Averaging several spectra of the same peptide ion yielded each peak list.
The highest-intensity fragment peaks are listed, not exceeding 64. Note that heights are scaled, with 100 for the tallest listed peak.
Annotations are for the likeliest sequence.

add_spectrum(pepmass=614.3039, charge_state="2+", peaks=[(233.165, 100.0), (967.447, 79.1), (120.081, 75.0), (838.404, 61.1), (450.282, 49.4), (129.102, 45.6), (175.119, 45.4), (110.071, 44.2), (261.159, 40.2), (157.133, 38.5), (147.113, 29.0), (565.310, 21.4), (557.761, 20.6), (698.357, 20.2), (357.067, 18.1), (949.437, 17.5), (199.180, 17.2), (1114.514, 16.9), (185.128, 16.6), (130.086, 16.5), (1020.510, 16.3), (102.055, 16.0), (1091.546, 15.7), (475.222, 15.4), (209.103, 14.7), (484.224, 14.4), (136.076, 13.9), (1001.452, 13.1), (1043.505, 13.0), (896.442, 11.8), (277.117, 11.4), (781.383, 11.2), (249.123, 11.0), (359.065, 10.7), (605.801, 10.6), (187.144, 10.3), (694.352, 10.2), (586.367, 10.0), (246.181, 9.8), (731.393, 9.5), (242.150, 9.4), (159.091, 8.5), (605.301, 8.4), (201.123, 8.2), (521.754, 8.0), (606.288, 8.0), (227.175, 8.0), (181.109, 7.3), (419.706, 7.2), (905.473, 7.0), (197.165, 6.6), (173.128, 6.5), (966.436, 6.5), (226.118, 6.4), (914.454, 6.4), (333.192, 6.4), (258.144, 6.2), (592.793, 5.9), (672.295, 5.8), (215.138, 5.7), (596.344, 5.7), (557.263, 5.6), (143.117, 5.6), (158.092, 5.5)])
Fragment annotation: a2 at 233.165, y8 at 967.447, imm. F at 120.081, y7 at 838.404, y3 at 450.282, y1 at 175.119, b2 at 261.159, y4 at 565.310, y9²⁺ at 557.761, y8-H2O at 949.437, y9 at 1114.514, imm. E at 102.055, y8-H2O²⁺ at 475.222, y8²⁺ at 484.224, int(FE) at 277.117, y6 at 781.383, int(FE-CO) at 249.123, p-H2O²⁺ 13C at 605.801, y5 at 694.352, p-H2O²⁺ at 605.301, y7²⁺ at 419.706, y1-NH3 at 158.092
Interpretation: LFEGSEN[+0.9840]FKR
Est. probability: 0.99
Cleavages seen: 8 of 9; Protein: ADP-L-glycero-D-manno-heptose-6-epimerase (hldD, P67910); Order taken from the database: F8-K9

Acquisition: Species sampled: Escherichia coli. MS/MS fragmentation: HCD.